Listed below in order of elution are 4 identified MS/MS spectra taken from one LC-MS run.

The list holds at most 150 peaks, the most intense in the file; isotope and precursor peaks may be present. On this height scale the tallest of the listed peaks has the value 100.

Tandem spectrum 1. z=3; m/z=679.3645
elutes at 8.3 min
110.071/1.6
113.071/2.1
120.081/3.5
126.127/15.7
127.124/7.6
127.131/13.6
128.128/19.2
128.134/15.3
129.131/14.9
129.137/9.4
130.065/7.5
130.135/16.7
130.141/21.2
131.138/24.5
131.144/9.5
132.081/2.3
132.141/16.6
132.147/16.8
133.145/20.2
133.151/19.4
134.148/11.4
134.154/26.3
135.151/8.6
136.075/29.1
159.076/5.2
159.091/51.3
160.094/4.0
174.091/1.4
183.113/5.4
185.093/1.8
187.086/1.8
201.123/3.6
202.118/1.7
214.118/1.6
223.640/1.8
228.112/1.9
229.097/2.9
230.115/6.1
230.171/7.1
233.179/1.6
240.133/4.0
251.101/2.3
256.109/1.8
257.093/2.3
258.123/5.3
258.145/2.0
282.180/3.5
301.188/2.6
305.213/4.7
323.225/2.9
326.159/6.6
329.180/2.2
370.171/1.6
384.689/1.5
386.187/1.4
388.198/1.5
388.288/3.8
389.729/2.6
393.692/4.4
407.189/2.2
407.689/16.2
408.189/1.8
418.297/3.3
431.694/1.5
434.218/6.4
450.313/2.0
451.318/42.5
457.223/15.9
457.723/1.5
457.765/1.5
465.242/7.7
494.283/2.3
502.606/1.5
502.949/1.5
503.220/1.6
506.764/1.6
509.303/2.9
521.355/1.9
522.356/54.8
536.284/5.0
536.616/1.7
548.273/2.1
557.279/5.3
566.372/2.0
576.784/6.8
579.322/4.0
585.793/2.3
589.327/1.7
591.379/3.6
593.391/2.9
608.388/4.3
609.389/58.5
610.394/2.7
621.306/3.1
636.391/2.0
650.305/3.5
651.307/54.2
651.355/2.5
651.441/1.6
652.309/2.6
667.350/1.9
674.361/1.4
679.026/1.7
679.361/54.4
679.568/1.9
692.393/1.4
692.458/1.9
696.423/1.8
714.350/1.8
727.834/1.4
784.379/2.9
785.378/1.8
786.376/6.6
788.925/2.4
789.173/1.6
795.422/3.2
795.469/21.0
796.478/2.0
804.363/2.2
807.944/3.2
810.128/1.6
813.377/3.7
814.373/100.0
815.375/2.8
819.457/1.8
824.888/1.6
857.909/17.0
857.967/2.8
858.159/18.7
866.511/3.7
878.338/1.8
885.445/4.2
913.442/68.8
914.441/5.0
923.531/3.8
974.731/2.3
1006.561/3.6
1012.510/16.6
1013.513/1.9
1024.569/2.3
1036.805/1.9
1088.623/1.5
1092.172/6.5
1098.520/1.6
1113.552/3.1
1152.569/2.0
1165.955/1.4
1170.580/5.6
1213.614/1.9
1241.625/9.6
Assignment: (+304.21)-C(+57.02)ADYVVTGAWSAK(+304.21) - 0.99
Fragment assignments:
| m/z | ion |
|---|---|
| 451.318 | y1 +K(+304.21) |
| 522.356 | y2 +A |
| 609.389 | y3 +S |
| 795.469 | y4 +W |
| 866.511 | y5 +A |
| 923.531 | y6 +G |
| 1024.569 | y7 +T |
| 465.242 | b1 +(+304.21)-C(+57.02) |
| 536.284 | b2 +A |
| 651.307 | b3 +D |
| 814.373 | b4 +Y |
| 913.442 | b5 +V |
| 1012.510 | b6 +V |
| 1113.552 | b7 +T |
| 1170.580 | b8 +G |
| 1241.625 | b9 +A |
| 591.379 | y3-H2O |
| 389.729 | y4-NH3 2+ |
| 1006.561 | y7-H2O |
| 1152.569 | b8-H2O |
| 786.376 | a4 |
| 885.445 | a5 |
| 1213.614 | a9 |
| 679.361 | parent 3+ |
| 159.076 | internal TG |
| 183.113 | internal VT-H2O |
| 201.123 | internal VT |
| 230.115 | internal TGA |
| 240.133 | internal VTG-H2O |
| 258.123 | internal AW |
| 258.145 | internal VTG |
| 329.180 | internal VTGA |
| 136.075 | imm. Y |
| 159.091 | imm. W |
| 305.213 | tag ion |
| 126.127 | tag reporter |
| 127.124 | tag reporter |
| 127.131 | tag reporter |
| 128.128 | tag reporter |
| 128.134 | tag reporter |
| 129.131 | tag reporter |
| 129.137 | tag reporter |
| 130.135 | tag reporter |
| 130.141 | tag reporter |
| 131.138 | tag reporter |
| 131.144 | tag reporter |
| 132.141 | tag reporter |
| 132.147 | tag reporter |
| 133.145 | tag reporter |
| 133.151 | tag reporter |
| 134.148 | tag reporter |
| 134.154 | tag reporter |
| 135.151 | tag reporter |
| 160.094 | imm. W 13C |
| 610.394 | y3 13C |
| 652.309 | b3 13C |
| 796.478 | y4 13C |
| 815.375 | b4 13C |
| 914.441 | b5 13C |
| 1013.513 | b6 13C |

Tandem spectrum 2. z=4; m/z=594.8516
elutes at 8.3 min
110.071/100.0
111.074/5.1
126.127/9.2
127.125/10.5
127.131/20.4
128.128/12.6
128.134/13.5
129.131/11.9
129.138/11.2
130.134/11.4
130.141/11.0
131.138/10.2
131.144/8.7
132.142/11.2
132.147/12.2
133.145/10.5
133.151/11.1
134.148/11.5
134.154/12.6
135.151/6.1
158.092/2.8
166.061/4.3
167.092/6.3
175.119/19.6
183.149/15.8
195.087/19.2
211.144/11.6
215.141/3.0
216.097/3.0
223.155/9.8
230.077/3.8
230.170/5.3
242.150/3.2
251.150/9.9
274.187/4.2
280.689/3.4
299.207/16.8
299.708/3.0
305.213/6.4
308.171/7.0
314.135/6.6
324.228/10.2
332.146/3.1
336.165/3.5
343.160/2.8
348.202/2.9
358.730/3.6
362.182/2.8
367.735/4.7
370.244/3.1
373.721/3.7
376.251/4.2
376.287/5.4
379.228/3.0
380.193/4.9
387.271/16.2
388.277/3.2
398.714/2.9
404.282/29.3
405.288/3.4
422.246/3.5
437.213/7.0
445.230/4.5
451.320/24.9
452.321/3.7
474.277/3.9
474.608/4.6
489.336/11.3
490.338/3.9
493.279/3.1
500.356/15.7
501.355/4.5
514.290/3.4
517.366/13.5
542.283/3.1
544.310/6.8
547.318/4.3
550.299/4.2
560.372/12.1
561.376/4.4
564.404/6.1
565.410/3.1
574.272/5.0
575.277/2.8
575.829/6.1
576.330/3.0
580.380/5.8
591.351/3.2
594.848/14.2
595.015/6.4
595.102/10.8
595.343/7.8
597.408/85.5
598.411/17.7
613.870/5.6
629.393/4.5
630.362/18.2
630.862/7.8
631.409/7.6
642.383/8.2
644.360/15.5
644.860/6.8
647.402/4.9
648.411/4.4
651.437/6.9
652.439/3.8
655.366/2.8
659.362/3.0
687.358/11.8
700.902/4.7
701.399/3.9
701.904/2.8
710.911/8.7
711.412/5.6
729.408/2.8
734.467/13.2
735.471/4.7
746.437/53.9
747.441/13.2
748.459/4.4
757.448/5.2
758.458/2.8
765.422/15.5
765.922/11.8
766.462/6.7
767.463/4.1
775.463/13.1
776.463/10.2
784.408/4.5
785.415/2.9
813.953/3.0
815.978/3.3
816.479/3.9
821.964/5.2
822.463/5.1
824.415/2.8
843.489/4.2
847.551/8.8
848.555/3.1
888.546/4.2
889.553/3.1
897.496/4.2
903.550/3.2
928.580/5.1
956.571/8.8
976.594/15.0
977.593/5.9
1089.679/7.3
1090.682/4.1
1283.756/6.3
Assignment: (+304.21)-VINDPIHGHIELHPLLVR - 0.99
Fragment assignments:
| m/z | ion |
|---|---|
| 175.119 | y1 +R |
| 274.187 | y2 +V |
| 387.271 | y3 +L |
| 500.356 | y4 +L |
| 597.408 | y5 +P |
| 299.207 | y5 2+ |
| 734.467 | y6 +H |
| 367.735 | y6 2+ |
| 847.551 | y7 +L |
| 976.594 | y8 +E |
| 1089.679 | y9 +I |
| 613.870 | y10 2+ +H |
| 1283.756 | y11 +G |
| 642.383 | y11 2+ |
| 710.911 | y12 2+ +H |
| 474.277 | y12 3+ |
| 815.978 | y14 2+ +PI |
| 404.282 | b1 +(+304.21)-V |
| 517.366 | b2 +I |
| 631.409 | b3 +N |
| 746.437 | b4 +D |
| 843.489 | b5 +P |
| 956.571 | b6 +I |
| 547.318 | b7 2+ +H |
| 575.829 | b8 2+ +G |
| 644.360 | b9 2+ +H |
| 700.902 | b10 2+ +I |
| 765.422 | b11 2+ +E |
| 821.964 | b12 2+ +L |
| 158.092 | y1-NH3 |
| 370.244 | y3-NH3 |
| 580.380 | y5-NH3 |
| 729.408 | b4-NH3 |
| 376.287 | a1 |
| 928.580 | a6 |
| 594.848 | parent 4+ |
| 167.092 | internal HG-CO |
| 183.149 | internal PI-CO |
| 195.087 | internal HG |
| 211.144 | internal PI |
| 223.155 | internal IH-CO |
| 230.077 | internal ND |
| 251.150 | internal IH |
| 308.171 | internal IHG |
| 324.228 | internal PLL |
| 332.146 | internal HGH |
| 343.160 | internal IND |
| 348.202 | internal PIH |
| 362.182 | internal HIE-H2O |
| 380.193 | internal HIE |
| 437.213 | internal GHIE |
| 445.230 | internal IHGH |
| 493.279 | internal HIEL |
| 542.283 | internal PIHGH |
| 655.366 | internal PIHGHI |
| 110.071 | imm. H |
| 305.213 | tag ion |
| 126.127 | tag reporter |
| 127.125 | tag reporter |
| 127.131 | tag reporter |
| 128.128 | tag reporter |
| 128.134 | tag reporter |
| 129.131 | tag reporter |
| 129.138 | tag reporter |
| 130.134 | tag reporter |
| 130.141 | tag reporter |
| 131.138 | tag reporter |
| 131.144 | tag reporter |
| 132.142 | tag reporter |
| 132.147 | tag reporter |
| 133.145 | tag reporter |
| 133.151 | tag reporter |
| 134.148 | tag reporter |
| 134.154 | tag reporter |
| 135.151 | tag reporter |
| 111.074 | imm. H 13C |
| 299.708 | y5 2+ 13C |
| 388.277 | y3 13C |
| 405.288 | b1 13C |
| 474.608 | y12 3+ 13C |
| 501.355 | y4 13C |
| 576.330 | b8 2+ 13C |
| 595.102 | parent 4+ 13C |
| 598.411 | y5 13C |
| 644.860 | b9 2+ 13C |
| 701.399 | b10 2+ 13C |
| 701.904 | b10 2+ 13C2 |
| 711.412 | y12 2+ 13C |
| 735.471 | y6 13C |
| 747.441 | b4 13C |
| 765.922 | b11 2+ 13C |
| 816.479 | y14 2+ 13C |
| 822.463 | b12 2+ 13C |
| 848.555 | y7 13C |
| 977.593 | y8 13C |
| 1090.682 | y9 13C |

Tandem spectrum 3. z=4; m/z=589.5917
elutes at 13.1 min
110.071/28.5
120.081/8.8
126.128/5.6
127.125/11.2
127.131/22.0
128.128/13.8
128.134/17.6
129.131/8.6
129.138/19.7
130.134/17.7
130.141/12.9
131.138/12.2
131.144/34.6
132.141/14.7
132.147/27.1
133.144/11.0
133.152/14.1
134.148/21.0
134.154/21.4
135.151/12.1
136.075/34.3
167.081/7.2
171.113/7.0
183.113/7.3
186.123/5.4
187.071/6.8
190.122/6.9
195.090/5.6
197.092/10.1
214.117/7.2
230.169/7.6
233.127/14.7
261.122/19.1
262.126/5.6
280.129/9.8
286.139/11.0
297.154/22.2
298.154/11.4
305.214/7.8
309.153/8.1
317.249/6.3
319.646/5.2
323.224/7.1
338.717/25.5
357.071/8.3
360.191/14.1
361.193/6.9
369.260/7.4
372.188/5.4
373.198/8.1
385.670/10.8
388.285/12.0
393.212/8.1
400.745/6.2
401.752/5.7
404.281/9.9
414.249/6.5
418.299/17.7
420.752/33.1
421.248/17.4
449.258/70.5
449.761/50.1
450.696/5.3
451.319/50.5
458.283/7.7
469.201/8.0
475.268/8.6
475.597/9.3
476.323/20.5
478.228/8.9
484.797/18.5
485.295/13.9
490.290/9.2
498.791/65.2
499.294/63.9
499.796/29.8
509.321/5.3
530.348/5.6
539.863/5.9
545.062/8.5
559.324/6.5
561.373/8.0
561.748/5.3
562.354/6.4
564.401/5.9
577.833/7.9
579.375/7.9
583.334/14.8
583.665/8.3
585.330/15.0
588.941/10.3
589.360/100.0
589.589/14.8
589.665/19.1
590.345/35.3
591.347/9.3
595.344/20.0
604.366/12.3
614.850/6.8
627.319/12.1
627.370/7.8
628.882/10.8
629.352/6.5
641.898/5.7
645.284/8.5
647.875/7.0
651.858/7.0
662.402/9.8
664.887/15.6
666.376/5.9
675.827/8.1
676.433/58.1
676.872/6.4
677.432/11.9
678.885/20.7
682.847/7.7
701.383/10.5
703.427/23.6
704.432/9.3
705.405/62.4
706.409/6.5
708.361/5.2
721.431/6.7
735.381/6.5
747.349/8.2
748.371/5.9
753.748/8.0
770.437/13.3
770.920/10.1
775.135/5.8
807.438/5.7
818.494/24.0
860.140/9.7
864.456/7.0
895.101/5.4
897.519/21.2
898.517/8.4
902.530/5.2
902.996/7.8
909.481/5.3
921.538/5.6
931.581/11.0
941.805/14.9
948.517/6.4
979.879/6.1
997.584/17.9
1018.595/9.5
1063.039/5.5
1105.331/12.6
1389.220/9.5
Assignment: (+304.21)-ITADLLSNGIDVYPQK(+304.21) - 0.99
Fragment assignments:
| m/z | ion |
|---|---|
| 451.319 | y1 +K(+304.21) |
| 579.375 | y2 +Q |
| 676.433 | y3 +P |
| 338.717 | y3 2+ |
| 418.299 | b1 +(+304.21)-I |
| 705.405 | b4 +TAD |
| 818.494 | b5 +L |
| 931.581 | b6 +L |
| 1018.595 | b7 +S |
| 562.354 | y2-NH3 |
| 921.538 | y5-NH3 |
| 585.330 | parent-NH3 4+ |
| 589.589 | parent 4+ |
| 286.139 | internal GID |
| 360.191 | internal VYP |
| 372.188 | internal LSNG |
| 136.075 | imm. Y |
| 305.214 | tag ion |
| 126.128 | tag reporter |
| 127.125 | tag reporter |
| 127.131 | tag reporter |
| 128.128 | tag reporter |
| 128.134 | tag reporter |
| 129.131 | tag reporter |
| 129.138 | tag reporter |
| 130.134 | tag reporter |
| 130.141 | tag reporter |
| 131.138 | tag reporter |
| 131.144 | tag reporter |
| 132.141 | tag reporter |
| 132.147 | tag reporter |
| 133.144 | tag reporter |
| 133.152 | tag reporter |
| 134.148 | tag reporter |
| 134.154 | tag reporter |
| 135.151 | tag reporter |
| 361.193 | internal VYP 13C |
| 677.432 | y3 13C |
| 706.409 | b4 13C |

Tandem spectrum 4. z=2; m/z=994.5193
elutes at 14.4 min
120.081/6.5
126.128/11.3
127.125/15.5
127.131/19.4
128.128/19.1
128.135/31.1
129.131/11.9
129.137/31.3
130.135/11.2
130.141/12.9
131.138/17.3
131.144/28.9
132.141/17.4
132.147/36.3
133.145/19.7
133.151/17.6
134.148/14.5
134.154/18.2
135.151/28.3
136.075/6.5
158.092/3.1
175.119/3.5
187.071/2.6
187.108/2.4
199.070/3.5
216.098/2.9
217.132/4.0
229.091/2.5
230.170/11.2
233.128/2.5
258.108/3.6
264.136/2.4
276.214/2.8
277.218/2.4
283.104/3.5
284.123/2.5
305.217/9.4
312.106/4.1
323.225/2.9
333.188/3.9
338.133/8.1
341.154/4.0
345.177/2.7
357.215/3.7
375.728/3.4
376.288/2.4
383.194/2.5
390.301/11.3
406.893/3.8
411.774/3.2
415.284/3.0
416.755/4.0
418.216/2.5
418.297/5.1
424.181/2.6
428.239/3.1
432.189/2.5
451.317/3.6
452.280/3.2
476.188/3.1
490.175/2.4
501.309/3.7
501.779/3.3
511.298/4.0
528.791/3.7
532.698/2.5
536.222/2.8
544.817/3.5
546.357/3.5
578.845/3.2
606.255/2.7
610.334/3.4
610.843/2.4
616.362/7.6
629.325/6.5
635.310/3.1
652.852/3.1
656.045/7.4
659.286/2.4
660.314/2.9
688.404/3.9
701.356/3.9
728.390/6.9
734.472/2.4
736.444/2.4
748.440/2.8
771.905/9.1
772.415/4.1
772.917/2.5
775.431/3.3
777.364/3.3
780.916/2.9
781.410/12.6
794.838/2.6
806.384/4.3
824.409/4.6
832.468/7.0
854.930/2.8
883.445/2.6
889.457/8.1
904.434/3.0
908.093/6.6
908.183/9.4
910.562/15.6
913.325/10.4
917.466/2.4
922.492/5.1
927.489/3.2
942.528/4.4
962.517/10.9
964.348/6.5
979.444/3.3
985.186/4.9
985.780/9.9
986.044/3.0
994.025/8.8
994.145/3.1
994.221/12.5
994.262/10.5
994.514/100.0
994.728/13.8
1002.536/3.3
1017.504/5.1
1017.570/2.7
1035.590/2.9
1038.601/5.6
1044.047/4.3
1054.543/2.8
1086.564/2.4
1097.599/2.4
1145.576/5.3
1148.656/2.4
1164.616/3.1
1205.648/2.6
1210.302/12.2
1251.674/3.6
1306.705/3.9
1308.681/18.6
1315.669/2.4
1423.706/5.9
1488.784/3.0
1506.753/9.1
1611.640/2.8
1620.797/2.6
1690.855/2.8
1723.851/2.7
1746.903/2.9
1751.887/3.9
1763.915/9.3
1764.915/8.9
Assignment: (+304.21)-LM(+15.99)DGSEIFSLLESAR - 0.99
Fragment assignments:
| m/z | ion |
|---|---|
| 175.119 | y1 +R |
| 333.188 | y3 +SA |
| 688.404 | y6 +LLE |
| 775.431 | y7 +S |
| 922.492 | y8 +F |
| 1035.590 | y9 +I |
| 1164.616 | y10 +E |
| 1251.674 | y11 +S |
| 1308.681 | y12 +G |
| 1423.706 | y13 +D |
| 418.297 | b1 +(+304.21)-L |
| 824.409 | b5 |
| 158.092 | y1-NH3 |
| 1017.570 | y9-H2O |
| 777.364 | y14-NH3 2+ |
| 616.362 | b3-CH4SO |
| 889.457 | b6-CH4SO |
| 1002.536 | b7-CH4SO |
| 390.301 | a1 |
| 962.517 | parent-CH4SO 2+ |
| 994.514 | parent 2+ |
| 120.081 | imm. F |
| 305.217 | tag ion |
| 126.128 | tag reporter |
| 127.125 | tag reporter |
| 127.131 | tag reporter |
| 128.128 | tag reporter |
| 128.135 | tag reporter |
| 129.131 | tag reporter |
| 129.137 | tag reporter |
| 130.135 | tag reporter |
| 130.141 | tag reporter |
| 131.138 | tag reporter |
| 131.144 | tag reporter |
| 132.141 | tag reporter |
| 132.147 | tag reporter |
| 133.145 | tag reporter |
| 133.151 | tag reporter |
| 134.148 | tag reporter |
| 134.154 | tag reporter |
| 135.151 | tag reporter |

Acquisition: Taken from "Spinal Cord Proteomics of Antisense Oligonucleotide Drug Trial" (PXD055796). Organism of origin: Homo sapiens. The sample: run type: fraction series; material: spinal cord tissue; extract: high-pH reversed-phase peptide fraction; fraction: 06. Digestion enzyme: trypsin. Measured on Orbitrap Astral (HCD).